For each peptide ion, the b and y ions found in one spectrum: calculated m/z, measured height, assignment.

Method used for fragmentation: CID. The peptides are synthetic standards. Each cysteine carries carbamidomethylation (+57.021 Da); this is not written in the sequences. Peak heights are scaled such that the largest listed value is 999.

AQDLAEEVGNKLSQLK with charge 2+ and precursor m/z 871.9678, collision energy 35
260.197 40 y2
315.130 150 b3
388.255 50 y3
428.214 60 b4
444.269 20 y8²⁺
475.287 310 y4
493.803 20 y9²⁺
499.251 80 b5
558.325 90 y10²⁺
578.286 20 b11²⁺
588.372 200 y5
622.846 40 y11²⁺
628.294 130 b6
634.828 50 b12²⁺
658.364 170 y12²⁺
678.344 40 b13²⁺
714.906 649 y13²⁺
716.466 180 y6
742.373 120 b14²⁺
757.336 180 b7
772.420 480 y14²⁺
798.915 70 b15²⁺
830.509 240 y7
836.449 120 y15²⁺
856.405 200 b8
887.531 999 y8
913.426 50 b9
986.599 569 y9
1027.469 50 b10
1115.642 569 y10
1155.564 70 b11
1244.684 579 y11
1268.648 290 b12
1315.722 410 y12
1355.680 120 b13
1428.806 50 y13
1483.739 140 b14
1543.833 90 y14
1596.823 70 b15

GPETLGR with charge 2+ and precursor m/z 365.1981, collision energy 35
155.081 340 b2
175.119 50 y1
232.140 529 y2
284.124 470 b3
288.161 120 y5²⁺
336.687 470 y6²⁺
345.224 500 y3
385.172 190 b4
446.272 999 y4
498.256 270 b5
555.277 30 b6
575.315 539 y5

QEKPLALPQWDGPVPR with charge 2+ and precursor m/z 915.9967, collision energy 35
525.314 999 y5
526.270 258 y9²⁺
640.341 32 y6
723.399 129 y13²⁺
780.461 161 b7
787.446 161 y14²⁺
826.421 64 y7
851.967 161 y15²⁺
877.514 32 b8
1051.532 774 y9
1164.616 193 y10
1235.653 97 y11
1306.679 322 b11
1445.790 387 y13
1559.822 32 b14

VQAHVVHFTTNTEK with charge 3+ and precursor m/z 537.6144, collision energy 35
228.134 60 b2
299.171 10 b3
386.217 100 b7²⁺
420.709 20 y7²⁺
436.230 10 b4
459.751 60 b8²⁺
489.238 60 y8²⁺
510.275 20 b9²⁺
588.306 50 y10²⁺
592.294 40 y5
634.367 40 b6
656.836 80 y11²⁺
668.344 20 b12²⁺
692.354 999 y12²⁺
732.865 20 b13²⁺
756.384 90 y13²⁺
771.426 40 b7
840.410 110 y7
977.469 30 y8
1076.537 30 y9
1175.605 10 y10

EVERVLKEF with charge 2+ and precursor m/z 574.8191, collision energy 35
166.086 30 y1
229.118 20 b2
257.635 20 b4²⁺
268.658 10 y4²⁺
295.129 80 y2
396.242 40 y6²⁺
423.224 190 y3
427.758 40 b7²⁺
460.764 40 y7²⁺
492.280 999 b8²⁺
510.298 120 y8²⁺
514.262 50 b4
536.308 60 y4
613.330 80 b5
635.376 20 y5
726.414 390 b6
791.477 60 y6
854.509 619 b7
920.520 70 y7
983.552 30 b8

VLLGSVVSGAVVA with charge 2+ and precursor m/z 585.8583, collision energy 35
189.123 111 y2
213.160 83 b2
288.192 55 y3
326.244 83 b3
359.229 55 y4
383.265 55 b4
416.250 55 y5
470.297 139 b5
503.282 333 y6
569.366 222 b6
602.351 139 y7
668.434 333 b7
701.419 111 y8
755.466 83 b8
812.488 28 b9
845.473 55 y10
883.525 222 b10
982.593 999 b11
1081.662 28 b12

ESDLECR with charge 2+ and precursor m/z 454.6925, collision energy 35
175.119 70 y1
217.082 10 b2
289.142 10 y4²⁺
332.109 50 b3
335.150 230 y2
346.655 50 y5²⁺
390.171 80 y6²⁺
445.193 999 b4
464.192 330 y3
574.235 80 b5
577.276 70 y4
692.303 30 y5
734.266 20 b6
779.335 20 y6